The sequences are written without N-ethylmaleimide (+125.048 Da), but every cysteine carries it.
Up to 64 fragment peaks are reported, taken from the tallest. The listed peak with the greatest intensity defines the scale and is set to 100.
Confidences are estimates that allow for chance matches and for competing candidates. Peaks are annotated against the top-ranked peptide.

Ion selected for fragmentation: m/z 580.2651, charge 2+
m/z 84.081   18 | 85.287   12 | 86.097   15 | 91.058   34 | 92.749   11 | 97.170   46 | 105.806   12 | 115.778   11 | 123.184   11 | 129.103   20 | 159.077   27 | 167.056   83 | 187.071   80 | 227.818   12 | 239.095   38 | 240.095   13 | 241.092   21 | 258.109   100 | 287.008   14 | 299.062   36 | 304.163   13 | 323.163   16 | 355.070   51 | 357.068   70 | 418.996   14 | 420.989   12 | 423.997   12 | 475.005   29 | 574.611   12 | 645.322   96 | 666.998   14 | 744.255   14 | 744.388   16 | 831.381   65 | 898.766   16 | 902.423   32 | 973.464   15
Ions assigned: {"b3": 258.109, "y7": 645.322, "b2": 187.071, "y9": 831.381, "y10": 902.423, "a2": 159.077, "y1-H2O": 129.103, "immonium K-NH3": 84.081, "y7²⁺": 323.163, "y11": 973.464, "b3-H2O": 240.095}
Proposed peptides: {"DAAAGEPGAEGSK": "strong"}
PTMs: none
Calculated monoisotopic mass: 1158.5153 Da
Precursor error: +0.3 ppm
Backbone bonds with an ion: 4 of 12
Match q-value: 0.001
Protein's organism: Drosophila melanogaster
Precursor neutral mass: 1158.516 Da
Residues the ladder does not order: D1-A2, G5-E6, P7-K13

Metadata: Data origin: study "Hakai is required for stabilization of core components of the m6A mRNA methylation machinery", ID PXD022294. Origin (species): Drosophila melanogaster. The proteins underwent trypsin digestion. Instrument: Q Exactive Plus, HCD.